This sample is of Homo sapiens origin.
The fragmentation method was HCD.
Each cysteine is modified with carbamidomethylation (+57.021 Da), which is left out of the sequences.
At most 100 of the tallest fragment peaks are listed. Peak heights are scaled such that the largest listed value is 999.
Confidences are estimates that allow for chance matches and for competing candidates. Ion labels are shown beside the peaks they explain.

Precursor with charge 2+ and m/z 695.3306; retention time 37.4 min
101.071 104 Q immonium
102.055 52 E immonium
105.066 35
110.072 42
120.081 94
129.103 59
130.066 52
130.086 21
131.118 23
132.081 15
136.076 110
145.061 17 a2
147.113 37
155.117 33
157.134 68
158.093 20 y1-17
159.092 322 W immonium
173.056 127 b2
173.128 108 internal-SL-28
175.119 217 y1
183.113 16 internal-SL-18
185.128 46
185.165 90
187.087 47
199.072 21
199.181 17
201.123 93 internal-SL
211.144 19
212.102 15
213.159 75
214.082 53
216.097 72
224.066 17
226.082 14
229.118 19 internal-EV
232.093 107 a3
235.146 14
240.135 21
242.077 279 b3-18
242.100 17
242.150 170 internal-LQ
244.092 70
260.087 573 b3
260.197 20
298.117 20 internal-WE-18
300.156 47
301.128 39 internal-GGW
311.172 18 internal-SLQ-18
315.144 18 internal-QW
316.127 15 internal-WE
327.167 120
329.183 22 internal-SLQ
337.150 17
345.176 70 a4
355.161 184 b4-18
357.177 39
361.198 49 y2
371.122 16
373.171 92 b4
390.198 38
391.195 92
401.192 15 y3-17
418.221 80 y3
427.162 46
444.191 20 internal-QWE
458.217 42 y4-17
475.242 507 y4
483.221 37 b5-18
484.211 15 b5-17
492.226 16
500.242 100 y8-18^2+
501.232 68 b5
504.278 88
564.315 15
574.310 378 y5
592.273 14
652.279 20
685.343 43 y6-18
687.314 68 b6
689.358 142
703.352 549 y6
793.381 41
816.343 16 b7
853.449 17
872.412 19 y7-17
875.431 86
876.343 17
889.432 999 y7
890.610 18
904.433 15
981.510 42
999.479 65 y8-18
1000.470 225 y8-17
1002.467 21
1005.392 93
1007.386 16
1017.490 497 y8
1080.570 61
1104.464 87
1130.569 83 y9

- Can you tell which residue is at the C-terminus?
  R, arginine.

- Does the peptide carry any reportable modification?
  No, none to report.

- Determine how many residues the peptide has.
  The peptide is 12 residues long.

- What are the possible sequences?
  * DGSLQWEVGGWR [99%]

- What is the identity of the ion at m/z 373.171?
  m/z: 373.171 | Ion: b4 | Description: the first 4 residues (DGSL), charge 1+